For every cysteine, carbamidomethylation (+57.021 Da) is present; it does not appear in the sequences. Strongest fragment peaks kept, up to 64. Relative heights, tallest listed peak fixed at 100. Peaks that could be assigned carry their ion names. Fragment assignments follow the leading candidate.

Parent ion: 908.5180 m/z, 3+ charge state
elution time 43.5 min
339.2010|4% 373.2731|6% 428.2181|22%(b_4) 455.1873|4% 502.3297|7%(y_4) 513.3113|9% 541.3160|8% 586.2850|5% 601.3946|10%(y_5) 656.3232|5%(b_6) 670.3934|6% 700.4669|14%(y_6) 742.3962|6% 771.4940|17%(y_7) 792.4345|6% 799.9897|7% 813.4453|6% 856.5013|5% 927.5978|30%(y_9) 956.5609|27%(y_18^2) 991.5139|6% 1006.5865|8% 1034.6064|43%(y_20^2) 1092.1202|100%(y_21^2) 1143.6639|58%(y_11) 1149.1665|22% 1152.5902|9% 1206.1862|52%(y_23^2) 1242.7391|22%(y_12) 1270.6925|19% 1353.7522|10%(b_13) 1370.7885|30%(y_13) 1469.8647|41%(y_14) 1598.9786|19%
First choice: ALQDIDGVSNLKVQVSEGVAVVELLK (99%)
PTMs: none
Intensity explained: 76%
Bonds covered: 14 of 25
From protein: (thale cress) hypothetical protein (AXX17_At5g14380, A0A384L8F9)
Taxon: Arabidopsis thaliana
Neutral mass: 2722.532 Da
Order not shown by the fragments: A1-Q3, G7-V8, S9-K12, S16-E17, G18-V19, E23-K26

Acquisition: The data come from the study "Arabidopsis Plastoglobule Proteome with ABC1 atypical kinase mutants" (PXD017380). Source organism: Arabidopsis thaliana. Conditions of this sample: strain: Col-0; time: 2.5 weeks growth; medium: soil, 16 hour photoperiod. Proteins were cut into peptides with trypsin. For these measurements the instrument was Q Exactive.